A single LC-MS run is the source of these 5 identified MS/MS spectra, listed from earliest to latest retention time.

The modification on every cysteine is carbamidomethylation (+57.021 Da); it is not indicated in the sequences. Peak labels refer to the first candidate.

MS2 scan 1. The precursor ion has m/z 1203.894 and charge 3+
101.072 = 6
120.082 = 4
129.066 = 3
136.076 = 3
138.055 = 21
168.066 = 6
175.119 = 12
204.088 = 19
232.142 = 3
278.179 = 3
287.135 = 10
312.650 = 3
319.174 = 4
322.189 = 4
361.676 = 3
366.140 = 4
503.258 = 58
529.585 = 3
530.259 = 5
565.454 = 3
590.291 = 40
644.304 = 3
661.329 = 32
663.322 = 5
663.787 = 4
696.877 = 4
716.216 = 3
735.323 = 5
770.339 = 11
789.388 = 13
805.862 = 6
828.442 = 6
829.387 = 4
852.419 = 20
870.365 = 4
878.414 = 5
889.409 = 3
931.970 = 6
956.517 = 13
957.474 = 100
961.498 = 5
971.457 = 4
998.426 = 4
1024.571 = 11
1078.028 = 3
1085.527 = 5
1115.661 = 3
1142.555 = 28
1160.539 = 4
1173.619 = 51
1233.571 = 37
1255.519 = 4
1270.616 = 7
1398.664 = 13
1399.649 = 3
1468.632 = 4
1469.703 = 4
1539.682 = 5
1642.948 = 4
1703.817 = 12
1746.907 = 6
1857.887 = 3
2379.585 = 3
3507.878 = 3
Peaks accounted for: imm Q (101.072); imm Y (136.076); y1 (175.119); y2 (232.142); b3 (287.135); y3 (319.174); y5 (503.258); y6 (590.291); y7-NH3 (644.304); y7 (661.329); y8 (789.388); b7 (870.365); y10 (957.474); b8 (998.426); y11 (1085.527); y12 (1142.555); b10 (1255.519); y13 (1270.616); y14 (1398.664); b13 (1468.632); y15 (1469.703); b14 (1539.682)
Candidates, best first:
1. ASQYYQEQEQAAAAAAAASTQAQQGQPAQASPSSGR as its M+1 isotope [90%]
Explained intensity: 52% | Cleavages seen: 19 of 35 | Protein's organism: Homo sapiens

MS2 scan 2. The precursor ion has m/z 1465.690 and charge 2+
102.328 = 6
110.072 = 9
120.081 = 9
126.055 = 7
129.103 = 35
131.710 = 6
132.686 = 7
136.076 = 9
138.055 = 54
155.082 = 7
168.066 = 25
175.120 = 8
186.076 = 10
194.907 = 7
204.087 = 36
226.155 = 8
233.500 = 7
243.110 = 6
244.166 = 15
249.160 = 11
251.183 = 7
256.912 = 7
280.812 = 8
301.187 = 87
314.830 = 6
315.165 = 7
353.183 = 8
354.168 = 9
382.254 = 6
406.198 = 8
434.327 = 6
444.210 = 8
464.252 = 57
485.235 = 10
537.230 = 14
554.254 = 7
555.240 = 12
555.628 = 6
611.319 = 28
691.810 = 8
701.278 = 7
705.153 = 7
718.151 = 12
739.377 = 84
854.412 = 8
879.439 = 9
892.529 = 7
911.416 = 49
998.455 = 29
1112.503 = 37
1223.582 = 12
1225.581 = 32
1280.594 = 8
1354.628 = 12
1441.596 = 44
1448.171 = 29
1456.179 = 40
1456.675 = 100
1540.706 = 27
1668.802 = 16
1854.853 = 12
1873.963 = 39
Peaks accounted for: imm F (120.081); y1-H2O (129.103); imm Y (136.076); internal GP (155.082); y2-H2O (226.155); y2 (244.166); y3 (301.187); internal NSL (315.165); b3-H2O (353.183); b3-NH3 (354.168); internal LENS (444.210); y4 (464.252); b4 (485.235); b5-H2O (554.254); b5-NH3 (555.240); y5 (611.319); y7 (739.377); y8 (854.412); y10 (998.455); y11 (1112.503); y12 (1225.581); y13 (1354.628); prec-H2O^2+ (1456.179); prec-NH3^2+ (1456.675); y14 (1540.706); y15 (1668.802); y17 (1854.853)
Candidates, best first:
1. QLENSLNEFGEKWELNSGDGAFYGPK as its M+1 isotope [90%]
Explained intensity: 59% | Cleavages seen: 14 of 25 | Protein's organism: Homo sapiens

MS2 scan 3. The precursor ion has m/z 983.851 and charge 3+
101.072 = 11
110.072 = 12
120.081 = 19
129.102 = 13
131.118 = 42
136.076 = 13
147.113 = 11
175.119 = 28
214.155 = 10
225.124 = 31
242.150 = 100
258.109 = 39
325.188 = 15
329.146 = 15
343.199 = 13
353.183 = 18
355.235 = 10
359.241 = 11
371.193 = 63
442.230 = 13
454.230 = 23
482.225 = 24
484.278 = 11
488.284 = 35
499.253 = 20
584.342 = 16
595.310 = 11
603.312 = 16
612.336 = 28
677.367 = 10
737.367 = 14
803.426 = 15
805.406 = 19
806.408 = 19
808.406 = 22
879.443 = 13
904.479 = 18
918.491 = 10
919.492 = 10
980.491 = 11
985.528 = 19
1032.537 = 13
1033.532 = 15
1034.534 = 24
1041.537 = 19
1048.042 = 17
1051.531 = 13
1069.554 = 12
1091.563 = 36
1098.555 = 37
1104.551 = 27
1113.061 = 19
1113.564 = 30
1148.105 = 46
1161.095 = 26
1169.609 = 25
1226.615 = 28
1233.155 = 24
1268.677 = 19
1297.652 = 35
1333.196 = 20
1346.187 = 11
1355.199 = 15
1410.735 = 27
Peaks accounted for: imm Q (101.072); imm H (110.072); y1 (175.119); a2 (214.155); b2-NH3 (225.124); b2 (242.150); internal QE (258.109); internal QEA (329.146); a3 (343.199); b3-H2O (353.183); internal AGIL (355.235); y3 (359.241); b3 (371.193); b4 (442.230); b5-NH3 (482.225); y4 (488.284); b5 (499.253); a6 (584.342); b6-NH3 (595.310); y5 (603.312); b6 (612.336); y7 (803.426); y8 (904.479); y9 (1041.537); y19^2+ (1069.554); y10 (1098.555); y20-NH3^2+ (1104.551); y20^2+ (1113.061); y20^2+ isotope (1113.564); y21-NH3^2+ (1161.095); y21^2+ (1169.609); y11 (1226.615); y12 (1297.652); y25-NH3^2+ (1346.187); y13 (1410.735)
Candidates, best first:
1. LQEAGILSAEELQ(deam)RLAQGHTTVDELAR [90%]
Explained intensity: 61% | Cleavages seen: 18 of 26 | Protein's organism: Homo sapiens

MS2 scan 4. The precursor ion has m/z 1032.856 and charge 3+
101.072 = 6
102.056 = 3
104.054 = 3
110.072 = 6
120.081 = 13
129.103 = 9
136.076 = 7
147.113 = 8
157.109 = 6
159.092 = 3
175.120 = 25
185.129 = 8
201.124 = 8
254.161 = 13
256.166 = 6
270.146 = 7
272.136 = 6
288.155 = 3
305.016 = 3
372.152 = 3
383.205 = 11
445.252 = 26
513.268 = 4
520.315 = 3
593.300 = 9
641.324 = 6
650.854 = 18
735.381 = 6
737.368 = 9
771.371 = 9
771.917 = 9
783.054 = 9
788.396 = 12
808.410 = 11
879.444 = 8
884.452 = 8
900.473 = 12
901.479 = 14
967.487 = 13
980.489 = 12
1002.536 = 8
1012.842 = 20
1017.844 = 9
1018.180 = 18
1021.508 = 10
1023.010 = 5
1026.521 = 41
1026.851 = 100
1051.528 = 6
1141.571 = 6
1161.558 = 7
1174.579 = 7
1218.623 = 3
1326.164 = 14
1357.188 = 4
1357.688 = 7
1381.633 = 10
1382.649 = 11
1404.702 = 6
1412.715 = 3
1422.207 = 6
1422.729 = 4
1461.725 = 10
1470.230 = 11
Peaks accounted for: imm Q (101.072); imm E (102.056); y1-H2O (157.109); imm W (159.092); y1 (175.120); internal VT (201.124); b2 (254.161); y2-NH3 (272.136); b3 (383.205); y4 (445.252); b5-NH3 (593.300); y11^2+ (650.854); y13^2+ (771.917); b7-H2O (879.444); y15^2+ (900.473); y25^3+ (980.489); prec-H2O^3+ (1026.521); prec-NH3^3+ (1026.851); b22^2+ (1326.164); y23^2+ (1357.188); y23^2+ isotope (1357.688); y12-NH3 (1412.715); y25-NH3^2+ (1461.725); y25^2+ (1470.230)
Candidates, best first:
1. RPEQVTWAAQEQELESLREQLEGVNR as its M+1 isotope [90%]
Explained intensity: 54% | Cleavages seen: 8 of 25 | Protein's organism: Homo sapiens

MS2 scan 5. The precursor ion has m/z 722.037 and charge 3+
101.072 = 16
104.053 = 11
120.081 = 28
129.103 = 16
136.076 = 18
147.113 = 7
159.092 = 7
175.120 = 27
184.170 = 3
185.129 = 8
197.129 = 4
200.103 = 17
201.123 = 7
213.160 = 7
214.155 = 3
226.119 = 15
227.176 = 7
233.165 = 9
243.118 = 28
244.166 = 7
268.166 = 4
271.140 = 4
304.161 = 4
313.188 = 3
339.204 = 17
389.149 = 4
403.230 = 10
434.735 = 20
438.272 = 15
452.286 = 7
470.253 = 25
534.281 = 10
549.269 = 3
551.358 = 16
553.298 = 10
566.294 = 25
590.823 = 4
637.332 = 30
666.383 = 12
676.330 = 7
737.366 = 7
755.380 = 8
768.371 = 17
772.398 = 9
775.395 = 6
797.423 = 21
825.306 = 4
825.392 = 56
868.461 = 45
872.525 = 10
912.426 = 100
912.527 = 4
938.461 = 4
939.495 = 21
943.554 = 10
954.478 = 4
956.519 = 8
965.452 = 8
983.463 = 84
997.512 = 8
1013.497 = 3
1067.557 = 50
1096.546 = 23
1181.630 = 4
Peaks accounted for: imm Q (101.072); imm M (104.053); imm Y (136.076); y1 (175.120); internal IA (185.129); internal AQ (200.103); internal LV (213.160); internal PQ (226.119); internal AAQ (271.140); y2 (304.161); internal AQI (313.188); b3 (339.204); internal DMAA (389.149); y3 (403.230); internal PQLV (438.272); b4 (452.286); y4-NH3 (549.269); b5 (551.358); internal PQLVD (553.298); y4 (566.294); y5 (637.332); b6 (666.383); y6 (768.371); b7 (797.423); y7 (825.392); b8 (868.461); y8 (912.426); b9 (939.495); y9-H2O (965.452); y9 (983.463); b10 (1067.557); y10 (1096.546)
Candidates, best first:
1. LPQLVDMAAQIASGMAYVER as its M+1 isotope [90%]
Explained intensity: 71% | Cleavages seen: 17 of 19 | Protein's organism: Homo sapiens

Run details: Organism: Homo sapiens. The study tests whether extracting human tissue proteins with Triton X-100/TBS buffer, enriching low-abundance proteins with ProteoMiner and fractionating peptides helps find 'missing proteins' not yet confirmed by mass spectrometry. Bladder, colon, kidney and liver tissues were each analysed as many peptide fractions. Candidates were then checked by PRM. Sample conditions: material: kidney tissue; method: LC-MS/MS, Q Exactive HF. Proteolysis: trypsin. The experiment used HCD for fragmentation.